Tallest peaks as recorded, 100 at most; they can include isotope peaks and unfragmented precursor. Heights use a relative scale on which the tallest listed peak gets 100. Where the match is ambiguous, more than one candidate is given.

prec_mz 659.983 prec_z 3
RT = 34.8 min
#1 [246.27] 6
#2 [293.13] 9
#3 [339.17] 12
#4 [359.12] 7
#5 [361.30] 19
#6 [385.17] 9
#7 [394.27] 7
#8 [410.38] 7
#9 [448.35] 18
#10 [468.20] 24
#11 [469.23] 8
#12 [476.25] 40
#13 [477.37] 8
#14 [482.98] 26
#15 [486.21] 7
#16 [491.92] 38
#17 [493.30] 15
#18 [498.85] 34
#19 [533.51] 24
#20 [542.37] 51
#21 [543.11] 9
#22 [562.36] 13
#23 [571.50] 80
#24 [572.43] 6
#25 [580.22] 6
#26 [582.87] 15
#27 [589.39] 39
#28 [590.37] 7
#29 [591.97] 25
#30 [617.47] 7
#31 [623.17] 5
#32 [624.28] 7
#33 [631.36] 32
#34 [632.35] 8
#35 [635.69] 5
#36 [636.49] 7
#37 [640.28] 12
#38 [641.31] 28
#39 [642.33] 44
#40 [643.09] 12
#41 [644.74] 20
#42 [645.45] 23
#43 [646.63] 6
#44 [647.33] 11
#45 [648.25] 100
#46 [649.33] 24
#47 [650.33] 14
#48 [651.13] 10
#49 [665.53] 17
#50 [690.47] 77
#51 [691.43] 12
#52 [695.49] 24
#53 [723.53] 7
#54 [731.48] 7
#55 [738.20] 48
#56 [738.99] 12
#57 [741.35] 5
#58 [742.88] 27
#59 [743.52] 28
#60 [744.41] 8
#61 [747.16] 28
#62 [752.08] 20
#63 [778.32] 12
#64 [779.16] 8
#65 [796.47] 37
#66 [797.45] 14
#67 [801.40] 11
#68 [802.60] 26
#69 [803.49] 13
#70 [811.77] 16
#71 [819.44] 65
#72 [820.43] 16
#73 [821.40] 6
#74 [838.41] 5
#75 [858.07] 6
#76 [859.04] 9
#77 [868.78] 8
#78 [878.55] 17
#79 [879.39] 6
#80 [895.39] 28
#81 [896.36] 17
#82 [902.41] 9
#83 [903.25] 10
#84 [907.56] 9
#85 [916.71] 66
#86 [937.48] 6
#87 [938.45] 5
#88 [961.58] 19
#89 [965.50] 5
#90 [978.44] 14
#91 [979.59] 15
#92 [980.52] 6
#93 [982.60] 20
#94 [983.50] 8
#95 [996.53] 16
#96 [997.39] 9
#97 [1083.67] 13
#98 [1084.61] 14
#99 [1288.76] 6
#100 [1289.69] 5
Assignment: ENLEYFVTYETIDDVK (firm, 99%)
PTMs: none | Elemental formula: C90H132N18O32 | Calculated monoisotopic mass: 1976.9255 Da | Cleavages seen: 13 of 15 | Stretches of unproven order: E1-L3
Annotated peaks: 571.50 [b9-H2O 2+], 690.47 [y6], 916.71 [b15 2+], 819.44 [y7], 542.37 [y9 2+], 476.25 [y4], 589.39 [y5], 491.92 [y8 2+], 796.47 [b6], 498.85 [b8 2+], 631.36 [b5-H2O], 747.16 [y12 2+], 895.39 [b7], 742.88 [b12-H2O 2+], 591.97 [y10 2+], 695.49 [b11 2+], 644.74 [b10 2+], 752.08 [b12 2+], 982.60 [y8], 361.30 [y3], 665.53 [y11 2+], 896.36 [b7 isotope], 811.77 [y13 2+], 820.43 [y7 isotope], 996.53 [b8], 797.45 [b6 isotope], 1083.67 [y9], 691.43 [y6 isotope], 339.17 [b3-H2O], 801.40 [y7-H2O], 997.39 [b8 isotope], 907.56 [b15-H2O 2+], 983.50 [y8 isotope], 632.35 [b5-H2O isotope], 477.37 [y4 isotope], 486.21 [b4], 410.38 [y7 2+], 590.37 [y5 isotope], 580.22 [b9 2+], 246.27 [y2], 858.07 [b14-H2O 2+], 1288.76 [b10], 965.50 [y8-NH3], 1289.69 [b10 isotope]

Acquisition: The sample under study is from Eubacterium limosum. Cells lysed (RIPA, urea/thiourea), TCA precipitated, reduced, alkylated, trypsin digested; online 2D LC (high-pH C18 in 8 fractions, then low-pH C18) on Orbitrap Fusion, data-dependent MS/MS. Sample details: strain: ATCC 8486; genome: CP019962.1; material: cells; treatment: gamma-butyrobetaine as growth substrate; dose: 50 mM; medium: defined anaerobic low salt medium. Proteins were cut into peptides with trypsin. Spectrometer: Orbitrap Fusion. Fragments were measured at unit resolution, so match them within 0.5 m/z.